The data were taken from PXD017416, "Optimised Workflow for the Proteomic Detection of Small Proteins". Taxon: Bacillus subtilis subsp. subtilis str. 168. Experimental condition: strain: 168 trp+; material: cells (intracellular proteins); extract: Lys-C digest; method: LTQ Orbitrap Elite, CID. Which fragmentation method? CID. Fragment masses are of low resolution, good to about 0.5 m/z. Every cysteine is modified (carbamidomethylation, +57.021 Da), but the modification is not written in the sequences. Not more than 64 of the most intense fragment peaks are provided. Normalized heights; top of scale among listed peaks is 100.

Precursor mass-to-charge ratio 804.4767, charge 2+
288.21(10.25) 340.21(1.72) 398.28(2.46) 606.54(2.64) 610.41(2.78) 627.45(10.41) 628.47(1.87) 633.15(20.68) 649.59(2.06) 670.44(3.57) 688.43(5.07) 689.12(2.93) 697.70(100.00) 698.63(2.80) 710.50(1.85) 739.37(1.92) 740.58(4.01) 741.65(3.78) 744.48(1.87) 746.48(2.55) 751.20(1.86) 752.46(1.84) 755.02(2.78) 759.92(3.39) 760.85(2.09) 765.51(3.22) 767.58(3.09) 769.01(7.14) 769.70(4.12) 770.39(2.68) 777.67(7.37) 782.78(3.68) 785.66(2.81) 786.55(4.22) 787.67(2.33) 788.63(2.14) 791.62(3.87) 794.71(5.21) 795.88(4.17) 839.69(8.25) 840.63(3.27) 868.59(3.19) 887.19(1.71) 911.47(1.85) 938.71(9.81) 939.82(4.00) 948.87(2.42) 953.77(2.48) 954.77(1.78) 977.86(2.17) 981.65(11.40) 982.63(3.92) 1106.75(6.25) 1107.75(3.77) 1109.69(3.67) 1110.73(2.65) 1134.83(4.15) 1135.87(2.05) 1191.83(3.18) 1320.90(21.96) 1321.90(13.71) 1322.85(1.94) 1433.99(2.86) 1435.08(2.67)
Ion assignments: 288.21 -> y2; 610.41 -> y5-NH3; 627.45 -> y5; 628.47 -> y5 13C; 633.15 -> y11++; 670.44 -> b6; 697.70 -> y12++; 740.58 -> y6; 752.46 -> b7-NH3; 755.02 -> y13++; 769.70 -> b7; 839.69 -> y7; 868.59 -> b8; 938.71 -> y8; 939.82 -> y8 13C; 953.77 -> a9; 981.65 -> b9; 982.63 -> b9 13C; 1134.83 -> y10-NH3; 1135.87 -> y10-NH3 13C; 1191.83 -> b11; 1320.90 -> b12; 1321.90 -> b12 13C; 1433.99 -> b13; 1435.08 -> b13 13C
Assignment: VDELGRVVIPIELR
Confidence: 0.99
Other candidates: none in contention
Modified residues: none | Molecular formula: C72H126N20O21 | Calculated monoisotopic mass: 1606.9406 Da | Precursor mass error: -1.1 ppm | Cleavages seen: 10 of 13 | From protein: Transition state regulatory protein AbrB (abrB, P08874) | Taxon: Bacillus subtilis | Neutral mass: 1606.939 Da | Residues the ladder does not order: L4-R6, P10-I11